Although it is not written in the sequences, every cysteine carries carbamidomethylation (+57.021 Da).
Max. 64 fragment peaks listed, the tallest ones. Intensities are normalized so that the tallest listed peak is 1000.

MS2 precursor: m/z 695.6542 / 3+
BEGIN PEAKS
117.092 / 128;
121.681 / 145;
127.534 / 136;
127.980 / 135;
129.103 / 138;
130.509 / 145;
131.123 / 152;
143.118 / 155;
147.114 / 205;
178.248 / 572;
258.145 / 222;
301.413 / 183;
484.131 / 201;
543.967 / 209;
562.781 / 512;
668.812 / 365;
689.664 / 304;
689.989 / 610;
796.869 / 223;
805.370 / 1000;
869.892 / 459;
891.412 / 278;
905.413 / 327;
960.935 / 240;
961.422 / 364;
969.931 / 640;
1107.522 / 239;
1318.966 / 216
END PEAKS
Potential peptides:
1) QRPREEQAEPDGTDEAEK (prob. 90%)
Mods: none; Molecular formula: C83H133N27O36; Precursor mass error: +0.1 ppm; Bonds covered: 6 of 17; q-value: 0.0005; Observed mass: 2083.941 Da; Residues whose order the peaks leave open: Q1-E9, P10-D11, G12-D14
What each peak is: 147.114 (y1) | 961.422 (y9) | 562.781 (b9^2) | 668.812 (b11^2) | 805.370 (b14^2) | 869.892 (b15^2) | 905.413 (b16^2) | 969.931 (b17^2) | 129.103 (y1-18) | 258.145 (y2-18) | 1107.522 (b9-17) | 960.935 (b17-18^2) | 689.664 (p-18^3) | 689.989 (p-17^3)

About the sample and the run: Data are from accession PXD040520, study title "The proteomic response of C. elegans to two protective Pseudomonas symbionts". Sample origin: Caenorhabditis elegans. The peptides come from proteins digested with trypsin. The instrument was Orbitrap Fusion Lumos, and the fragmentation method was HCD.